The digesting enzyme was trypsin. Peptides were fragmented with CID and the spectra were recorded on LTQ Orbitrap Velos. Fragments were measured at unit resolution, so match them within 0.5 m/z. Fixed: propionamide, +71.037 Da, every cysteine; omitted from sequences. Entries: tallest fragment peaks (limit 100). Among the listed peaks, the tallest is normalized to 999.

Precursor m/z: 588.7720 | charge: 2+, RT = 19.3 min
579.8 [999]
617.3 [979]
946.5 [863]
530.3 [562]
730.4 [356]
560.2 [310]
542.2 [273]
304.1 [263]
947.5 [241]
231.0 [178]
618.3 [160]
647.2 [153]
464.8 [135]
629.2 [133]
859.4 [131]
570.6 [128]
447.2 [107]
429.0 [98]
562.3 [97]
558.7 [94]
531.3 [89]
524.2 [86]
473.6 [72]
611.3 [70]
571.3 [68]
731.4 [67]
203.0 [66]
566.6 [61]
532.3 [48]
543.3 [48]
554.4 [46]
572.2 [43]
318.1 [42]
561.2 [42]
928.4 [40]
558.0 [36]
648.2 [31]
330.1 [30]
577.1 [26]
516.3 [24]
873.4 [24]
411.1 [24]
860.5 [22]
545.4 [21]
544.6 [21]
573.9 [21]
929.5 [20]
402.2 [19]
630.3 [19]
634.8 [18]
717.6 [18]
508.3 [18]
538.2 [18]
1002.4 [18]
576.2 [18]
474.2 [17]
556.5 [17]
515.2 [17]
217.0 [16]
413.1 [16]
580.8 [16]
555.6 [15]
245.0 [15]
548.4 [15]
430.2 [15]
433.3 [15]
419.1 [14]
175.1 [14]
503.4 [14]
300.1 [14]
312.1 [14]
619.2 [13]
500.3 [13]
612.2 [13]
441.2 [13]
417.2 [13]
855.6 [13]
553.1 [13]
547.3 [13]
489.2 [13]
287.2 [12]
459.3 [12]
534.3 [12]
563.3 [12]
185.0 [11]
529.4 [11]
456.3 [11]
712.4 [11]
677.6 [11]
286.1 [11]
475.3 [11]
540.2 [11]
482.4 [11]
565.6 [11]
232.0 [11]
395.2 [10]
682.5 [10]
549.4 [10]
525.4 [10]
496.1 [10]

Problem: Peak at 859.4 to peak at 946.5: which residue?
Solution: The gap is 87.1, which matches serine (S), residue mass 87.0.

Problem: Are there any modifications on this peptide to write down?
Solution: No.

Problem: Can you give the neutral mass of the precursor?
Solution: In daltons, 1175.529, from (m/z − 1.00728) × 2.

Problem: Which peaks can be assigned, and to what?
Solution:
579.8 parent-18(2+)
617.3 y5
946.5 y8
530.3 y4
730.4 y6
560.2 b5
542.2 b5-18
304.1 y2
947.5 y8 13C
231.0 b2
618.3 y5 13C
647.2 b6
464.8 y8-18(2+)
629.2 b6-18
859.4 y7
447.2 b4
429.0 b4-18
531.3 y4 13C
731.4 y6 13C
203.0 a2
543.3 b5-18 13C
318.1 b3
561.2 b5 13C
928.4 y8-18
648.2 b6 13C
873.4 b8
860.5 y7 13C
630.3 b6-18 13C
430.2 b4-18 13C

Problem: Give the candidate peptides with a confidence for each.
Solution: TESELSPEER, probability 0.99

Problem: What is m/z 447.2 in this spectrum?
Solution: The peak at m/z 447.2 is assigned to b4, which represents the first 4 residues (TESE), charge 1+.